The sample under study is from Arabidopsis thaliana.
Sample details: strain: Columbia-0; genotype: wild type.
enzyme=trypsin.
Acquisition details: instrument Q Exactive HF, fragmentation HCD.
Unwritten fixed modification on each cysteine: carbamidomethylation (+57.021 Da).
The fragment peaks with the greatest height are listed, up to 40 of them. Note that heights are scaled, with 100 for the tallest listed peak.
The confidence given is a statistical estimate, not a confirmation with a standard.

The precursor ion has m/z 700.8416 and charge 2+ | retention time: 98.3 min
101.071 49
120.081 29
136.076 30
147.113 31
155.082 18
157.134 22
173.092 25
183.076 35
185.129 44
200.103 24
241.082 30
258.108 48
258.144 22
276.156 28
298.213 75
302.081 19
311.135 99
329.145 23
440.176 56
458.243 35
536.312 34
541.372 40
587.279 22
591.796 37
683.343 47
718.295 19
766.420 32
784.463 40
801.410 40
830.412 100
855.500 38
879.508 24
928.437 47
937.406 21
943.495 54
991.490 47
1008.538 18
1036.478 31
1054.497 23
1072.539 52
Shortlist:
1. EAQELFM[+15.9949]FLEK (prob. 0.99)
Mods: oxidation on M7; Molecular formula: C64H97N13O20S; Intensity explained: 54%; Cleavages seen: 7 of 10; Neutral mass: 1399.669 Da
Assignments:
830.412  y6
311.135  b3-18
440.176  b4-18
943.495  y7
1072.539  y8
101.071  imm(Q)
258.108  internal-QE
683.343  y5
591.796  y9-18^2+
183.076  b2-18
536.312  y4
147.113  y1
120.081  imm(F)
276.156  y2
173.092  a2
200.103  internal-AQ
329.145  b3
258.144  y2-18
1008.538  y8-64